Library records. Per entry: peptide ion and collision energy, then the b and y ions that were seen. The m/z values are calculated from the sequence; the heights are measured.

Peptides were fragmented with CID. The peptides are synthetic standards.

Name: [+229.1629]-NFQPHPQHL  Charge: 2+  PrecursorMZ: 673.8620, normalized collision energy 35
(247.6397 2) "y4++"; (269.1608 23) "y2"; (344.2131 3) "b1"; (427.2296 7) "b5++"; (475.7559 11) "b6++"; (491.2816 6) "b2"; (494.2722 48) "y4"; (502.2591 4) "y8++"; (539.7852 38) "b7++"; (608.3146 75) "b8++"
(619.3401 37) "b3"; (631.3311 3) "y5"; (716.3929 3) "b4"; (728.3839 14) "y6"; (853.4518 100) "b5"; (856.4424 1) "y7"; (950.5046 2) "b6"; (1003.5108 2) "y8"; (1078.5631 17) "b7"

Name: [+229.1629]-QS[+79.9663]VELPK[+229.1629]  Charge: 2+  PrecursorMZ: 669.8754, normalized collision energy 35
(358.2288 23) "b1"; (376.2757 11) "y1"; (473.3285 100) "y2"; (525.2272 11) "b2"; (586.4125 36) "y3"; (624.2955 3) "b3"; (715.4551 51) "y4"; (753.3381 26) "b4"; (814.5236 57) "y5"; (866.4222 48) "b5"
(963.4750 2) "b6"; (981.5219 5) "y6"

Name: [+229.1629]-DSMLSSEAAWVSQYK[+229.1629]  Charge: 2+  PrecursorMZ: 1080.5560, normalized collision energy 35
(345.1971 16) "b1"; (376.2757 23) "y1"; (432.2292 17) "b2"; (539.3391 29) "y2"; (563.2697 34) "b3"; (667.3976 15) "y3"; (676.3537 38) "b4"; (754.4297 100) "y4"; (763.3857 29) "b5"; (799.4248 2) "y12++"
(850.4178 17) "b6"; (853.4981 62) "y5"; (864.9451 2) "y13++"; (908.4611 6) "y14++"; (979.4604 64) "b7"; (1039.5774 87) "y6"; (1050.4974 73) "b8"; (1110.6145 44) "y7"; (1121.5345 96) "b9"; (1181.6516 56) "y8"
(1307.6139 49) "b10"; (1310.6942 19) "y9"; (1397.7262 27) "y10"; (1406.6824 52) "b11"; (1484.7583 47) "y11"; (1493.7144 10) "b12"; (1597.8423 18) "y12"; (1621.7729 10) "b13"; (1728.8828 4) "y13"; (1784.8363 11) "b14"
(1815.9148 16) "y14"

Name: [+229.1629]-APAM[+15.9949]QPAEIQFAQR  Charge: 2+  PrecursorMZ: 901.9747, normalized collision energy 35
(301.2073 40) "b1"; (303.1775 1) "y2"; (374.2146 4) "y3"; (398.2601 3) "b2"; (469.2972 10) "b3"; (521.2831 11) "y4"; (616.3326 9) "b4"; (649.3416 16) "y5"; (667.8297 2) "y11++"; (744.3912 29) "b5"
(751.8746 1) "y13++"; (762.4257 41) "y6"; (841.4440 2) "b6"; (891.4683 5) "y7"; (912.4811 2) "b7"; (962.5054 5) "y8"; (1041.5237 23) "b8"; (1059.5582 100) "y9"; (1154.6077 11) "b9"; (1187.6167 20) "y10"
(1282.6663 8) "b10"; (1334.6521 5) "y11"; (1405.6892 2) "y12"; (1429.7347 4) "b11"; (1500.7719 4) "b12"; (1502.7421 75) "y13"; (1628.8304 8) "b13"

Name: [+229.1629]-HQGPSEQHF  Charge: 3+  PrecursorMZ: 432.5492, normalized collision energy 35
(166.0863 12) "y1"; (184.1182 3) "b1++"; (248.1475 42) "b2++"; (276.6582 56) "b3++"; (303.1452 14) "y2"; (324.1428 2) "y5++"; (325.1846 10) "b4++"; (367.2291 100) "b1"; (368.7006 56) "b5++"; (372.6692 76) "y6++"
(401.1799 18) "y7++"; (465.2092 31) "y8++"; (495.2877 17) "b2"; (497.2512 60) "b7++"; (552.3091 40) "b3"; (560.2463 11) "y4"; (565.7806 48) "b8++"; (647.2784 15) "y5"; (744.3311 32) "y6"; (801.3526 14) "y7"
(865.4365 1) "b6"; (993.4951 3) "b7"

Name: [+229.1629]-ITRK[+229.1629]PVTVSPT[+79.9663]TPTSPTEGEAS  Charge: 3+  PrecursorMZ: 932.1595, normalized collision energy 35
(343.2543 2) "b1"; (444.3019 1) "b2"; (479.3341 6) "b4++"; (492.1936 3) "y5"; (527.8605 1) "b5++"; (577.3947 7) "b6++"; (593.2413 5) "y6"; (600.4031 3) "b3"; (627.9185 5) "b7++"; (677.4528 4) "b8++"
(690.2941 17) "y7"; (720.9688 3) "b9++"; (769.4952 4) "b10++"; (777.3261 13) "y8"; (860.0021 34) "b11++"; (878.3738 14) "y9"; (910.5260 10) "b12++"; (957.6609 21) "b4"; (959.0524 2) "b13++"; (975.4266 19) "y10"
(1009.5762 40) "b14++"; (1053.0923 100) "b15++"; (1054.7137 1) "b5"; (1076.4742 4) "y11"; (1101.6187 4) "b16++"; (1152.1425 4) "b17++"; (1153.7821 2) "b6"; (1176.0883 2) "y20++"; (1216.6637 7) "b18++"; (1226.6122 1) "y21++"
(1245.1744 1) "b19++"; (1254.8298 1) "b7"; (1257.4883 2) "y12"; (1309.6958 3) "b20++"; (1353.8982 3) "b8"; (1354.5410 7) "y13"; (1440.9303 5) "b9"; (1441.5730 1) "y14"

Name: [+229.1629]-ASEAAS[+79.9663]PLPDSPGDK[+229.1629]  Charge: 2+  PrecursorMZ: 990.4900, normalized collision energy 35
(301.2073 4) "b1"; (376.2757 67) "y1"; (388.2393 4) "b2"; (491.3027 4) "y2"; (517.2819 18) "b3"; (529.2900 3) "y8++"; (548.3242 4) "y3"; (577.8163 2) "y9++"; (588.3190 11) "b4"; (645.3769 26) "y4"
(659.3562 18) "b5"; (661.3156 4) "y10++"; (696.8341 4) "y11++"; (732.4089 100) "y5"; (796.8740 4) "y13++"; (826.3546 6) "b6"; (840.3900 6) "y14++"; (847.4359 11) "y6"; (923.4073 13) "b7"; (944.4886 79) "y7"
(1036.4913 27) "b8"; (1057.5728 4) "y8"; (1133.5441 4) "b9"; (1154.6255 74) "y9"; (1248.5710 58) "b10"; (1321.6238 3) "y10"; (1335.6031 11) "b11"; (1392.6609 3) "y11"; (1432.6559 2) "b12"; (1463.6980 3) "y12"
(1489.6774 3) "b13"; (1604.7042 20) "b14"; (1679.7727 2) "y14"

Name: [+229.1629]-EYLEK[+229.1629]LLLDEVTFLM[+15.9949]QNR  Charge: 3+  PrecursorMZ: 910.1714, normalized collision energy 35
(561.3340 17) "b5++"; (617.8760 39) "b6++"; (674.4180 39) "b7++"; (691.3427 11) "y11++"; (730.9601 33) "b8++"; (764.4028 6) "b4"; (788.4736 100) "b9++"; (804.4267 6) "y13++"; (824.4083 11) "y6"; (852.9949 61) "b10++"
(925.4560 11) "y7"; (953.0529 11) "b12++"; (983.0557 6) "y14++"; (1024.5244 6) "y8"; (1026.5870 6) "b13++"; (1083.1292 11) "b14++"; (1153.5670 22) "y9"; (1234.7448 6) "b6"; (1268.5940 6) "y10"; (1381.6780 6) "y11"